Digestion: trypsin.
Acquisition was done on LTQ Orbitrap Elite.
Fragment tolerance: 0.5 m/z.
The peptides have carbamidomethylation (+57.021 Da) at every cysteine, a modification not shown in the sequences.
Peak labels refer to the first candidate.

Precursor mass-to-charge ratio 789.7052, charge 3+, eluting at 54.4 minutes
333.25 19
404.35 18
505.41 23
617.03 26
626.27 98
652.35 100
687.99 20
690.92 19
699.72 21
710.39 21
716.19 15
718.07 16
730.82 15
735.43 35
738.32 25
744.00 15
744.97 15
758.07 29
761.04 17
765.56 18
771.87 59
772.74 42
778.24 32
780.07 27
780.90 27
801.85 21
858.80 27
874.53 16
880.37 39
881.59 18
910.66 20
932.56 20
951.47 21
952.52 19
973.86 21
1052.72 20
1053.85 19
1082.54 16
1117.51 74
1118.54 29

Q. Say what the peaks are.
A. y3 at 333.25; y4 at 404.35; y5 at 505.41; y6 at 652.35; y7 at 765.56; y8 at 880.37; y9 at 951.47; y10 at 1052.72; y12^2 at 626.27; b8 at 874.53; b11 at 1117.51; b16^2 at 801.85; b17^2 at 858.80; y12-H2O^2 at 617.03; b15-H2O^2 at 735.43; b11 iso1 at 1118.54

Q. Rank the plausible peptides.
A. KAIDDSDEAGDPTTADIFTAASR
Confidence: 99%
Other possibilities: nothing close

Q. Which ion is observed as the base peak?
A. Peak m/z 652.35 -> y6: the last 6 residues (FTAASR), charge 1+.

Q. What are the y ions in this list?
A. y3, y4, y5, y6, y7, y8, y9, y10 and y12.

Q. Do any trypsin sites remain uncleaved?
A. Number missed: 1, directly after K1.

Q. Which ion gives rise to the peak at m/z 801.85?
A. Peak m/z 801.85 -> b16^2: the first 16 residues (KAIDDSDEAGDPTTAD), charge 2+.